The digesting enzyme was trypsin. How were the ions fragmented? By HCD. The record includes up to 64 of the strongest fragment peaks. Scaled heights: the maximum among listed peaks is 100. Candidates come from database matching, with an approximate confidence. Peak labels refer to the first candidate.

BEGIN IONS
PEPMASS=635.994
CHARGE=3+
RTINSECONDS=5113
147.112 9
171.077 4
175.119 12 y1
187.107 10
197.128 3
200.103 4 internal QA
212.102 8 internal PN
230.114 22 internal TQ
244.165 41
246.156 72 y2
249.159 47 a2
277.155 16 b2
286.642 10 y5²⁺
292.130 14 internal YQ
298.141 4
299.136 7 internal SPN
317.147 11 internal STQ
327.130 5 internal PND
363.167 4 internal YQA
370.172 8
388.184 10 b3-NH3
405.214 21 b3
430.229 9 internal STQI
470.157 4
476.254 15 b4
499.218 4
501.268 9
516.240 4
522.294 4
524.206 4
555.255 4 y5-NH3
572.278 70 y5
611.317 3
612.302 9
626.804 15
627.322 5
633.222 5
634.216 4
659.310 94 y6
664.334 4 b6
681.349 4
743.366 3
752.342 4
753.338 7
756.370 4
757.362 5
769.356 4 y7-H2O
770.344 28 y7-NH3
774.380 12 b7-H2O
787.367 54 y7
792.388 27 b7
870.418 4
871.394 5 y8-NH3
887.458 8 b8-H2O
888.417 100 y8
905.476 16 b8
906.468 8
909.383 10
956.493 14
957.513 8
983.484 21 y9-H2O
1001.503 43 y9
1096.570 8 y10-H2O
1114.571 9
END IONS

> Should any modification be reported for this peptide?
Negative.

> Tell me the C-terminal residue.
Arginine, written R.

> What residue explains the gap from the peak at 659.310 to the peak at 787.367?
Observed difference: 128.057. Matching residue: glutamine (Q). Residue mass: 128.059.

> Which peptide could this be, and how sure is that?
IYQASTQILTQSPNDAR
Match probability: 99%
Other candidates: nothing close

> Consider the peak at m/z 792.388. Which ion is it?
Ion: b7. m/z: 792.388. Corresponds to the first 7 residues (IYQASTQ), charge 1+.

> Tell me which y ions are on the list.
y1, y2, y5, y6, y7, y8 and y9.

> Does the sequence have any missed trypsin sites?
No site was missed.